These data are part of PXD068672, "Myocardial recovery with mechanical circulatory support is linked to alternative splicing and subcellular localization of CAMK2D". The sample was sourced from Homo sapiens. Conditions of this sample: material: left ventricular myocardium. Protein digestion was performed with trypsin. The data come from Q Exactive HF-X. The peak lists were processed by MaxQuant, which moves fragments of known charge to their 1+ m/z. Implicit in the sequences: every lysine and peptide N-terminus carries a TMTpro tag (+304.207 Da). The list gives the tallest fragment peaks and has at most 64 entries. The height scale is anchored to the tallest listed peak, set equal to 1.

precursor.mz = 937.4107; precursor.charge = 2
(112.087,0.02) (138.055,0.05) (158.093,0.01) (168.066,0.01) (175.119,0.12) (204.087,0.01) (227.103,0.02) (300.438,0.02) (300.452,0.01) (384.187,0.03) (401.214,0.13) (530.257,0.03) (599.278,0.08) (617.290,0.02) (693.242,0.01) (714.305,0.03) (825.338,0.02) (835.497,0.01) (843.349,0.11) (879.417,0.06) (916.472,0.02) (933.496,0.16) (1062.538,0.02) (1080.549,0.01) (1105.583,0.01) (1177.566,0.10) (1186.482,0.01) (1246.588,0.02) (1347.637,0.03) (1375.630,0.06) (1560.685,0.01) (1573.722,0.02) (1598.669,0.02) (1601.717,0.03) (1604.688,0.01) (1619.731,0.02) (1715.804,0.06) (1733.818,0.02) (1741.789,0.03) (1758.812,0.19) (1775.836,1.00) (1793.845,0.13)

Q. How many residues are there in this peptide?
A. Its length is 12 residues.

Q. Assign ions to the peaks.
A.
mz,ion
112.087,R-NH3 immonium
158.093,y1-NH3
175.119,y1
384.187,y3-NH3
401.214,y3
530.257,y4
599.278,y5-H3PO4
714.305,y6-H3PO4
843.349,y7-H3PO4
916.472,b5-NH3
933.496,b5
1062.538,b6
1177.566,b7
1186.482,y10-H3PO4
1246.588,b8-H3PO4
1375.630,b9-H3PO4
1601.717,b11-H3PO4

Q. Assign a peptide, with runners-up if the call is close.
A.
#1 EREVDEDS[Phospho]EPER (prob. 0.99)